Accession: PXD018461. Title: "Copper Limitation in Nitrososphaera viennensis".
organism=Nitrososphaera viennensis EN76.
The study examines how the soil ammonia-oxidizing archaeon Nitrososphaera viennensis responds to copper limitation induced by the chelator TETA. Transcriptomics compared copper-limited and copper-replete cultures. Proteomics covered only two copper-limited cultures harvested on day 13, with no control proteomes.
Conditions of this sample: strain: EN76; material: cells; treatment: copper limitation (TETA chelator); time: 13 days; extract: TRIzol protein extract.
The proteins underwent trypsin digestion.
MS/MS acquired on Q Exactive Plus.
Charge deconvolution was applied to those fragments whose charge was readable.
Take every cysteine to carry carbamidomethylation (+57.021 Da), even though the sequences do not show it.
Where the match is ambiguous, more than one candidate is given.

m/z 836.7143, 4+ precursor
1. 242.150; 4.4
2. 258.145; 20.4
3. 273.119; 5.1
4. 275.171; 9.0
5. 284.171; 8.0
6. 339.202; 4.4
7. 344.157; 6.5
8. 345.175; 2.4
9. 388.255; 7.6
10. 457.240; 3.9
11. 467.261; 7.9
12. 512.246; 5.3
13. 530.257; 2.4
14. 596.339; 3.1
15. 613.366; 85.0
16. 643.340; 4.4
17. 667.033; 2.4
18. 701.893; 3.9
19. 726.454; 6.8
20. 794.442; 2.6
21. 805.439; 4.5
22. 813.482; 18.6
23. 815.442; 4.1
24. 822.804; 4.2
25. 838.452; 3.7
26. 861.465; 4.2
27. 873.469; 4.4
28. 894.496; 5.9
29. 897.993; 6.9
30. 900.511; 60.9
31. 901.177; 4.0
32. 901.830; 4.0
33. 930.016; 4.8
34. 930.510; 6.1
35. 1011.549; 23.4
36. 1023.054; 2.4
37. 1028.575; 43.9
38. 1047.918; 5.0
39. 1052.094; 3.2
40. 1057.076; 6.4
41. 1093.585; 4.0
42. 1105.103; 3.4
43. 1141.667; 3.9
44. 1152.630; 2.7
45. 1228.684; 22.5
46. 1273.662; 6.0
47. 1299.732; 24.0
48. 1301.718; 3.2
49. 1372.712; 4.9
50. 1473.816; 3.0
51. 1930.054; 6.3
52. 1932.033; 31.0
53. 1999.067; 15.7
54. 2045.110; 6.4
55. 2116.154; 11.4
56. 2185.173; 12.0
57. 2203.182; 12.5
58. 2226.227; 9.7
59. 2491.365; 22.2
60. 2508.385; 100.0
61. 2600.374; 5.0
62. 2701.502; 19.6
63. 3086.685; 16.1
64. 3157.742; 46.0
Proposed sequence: SVASGQIPLKDSDRVLQHLASIQSSLPQLQK (0.99)
Chemical formula: C145H247N43O47
Calculated monoisotopic mass: 3342.8260 Da
Precursor error: +0.6 ppm
Matched intensity: 72%
Cleavages seen: 18 of 30
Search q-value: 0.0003
Protein match: Uncharacterized protein (NVIE_010770, A0A060HF91)
Residues whose order the peaks leave open: S1-V2, G5-Q6, P8-L9, K10-Q17, P27-Q28, Q30-K31
Explained peaks:
613.366 y(5)+
900.511 y(8)+
3157.742 y(29)+
1028.575 y(9)+
1932.033 b(18)+
1299.732 y(12)+
1011.549 y(9)-NH3+
1228.684 y(11)+
2491.365 y(22)+
258.145 b(3)+
2701.502 y(24)+
813.482 y(7)+
3086.685 y(28)+
2203.182 b(21)+
2185.173 b(21)-H2O+
2116.154 b(20)+
275.171 y(2)+
467.261 internal PQLQ
388.255 y(3)+
897.993 b(17)++
726.454 y(6)+
344.157 internal ASGQ
2045.110 b(19)+
512.246 b(6)-H2O+
273.119 internal SGQ
2600.374 b(25)-H2O+
643.340 b(7)+
873.469 b(25)+++
242.150 internal QI
339.202 internal QIP
815.442 b(23)+++
901.177 y(24)+++
1093.585 b(21)-NH3++
1141.667 y(10)+
596.339 y(5)-NH3+
345.175 b(4)+
530.257 b(6)+
1023.054 b(19)++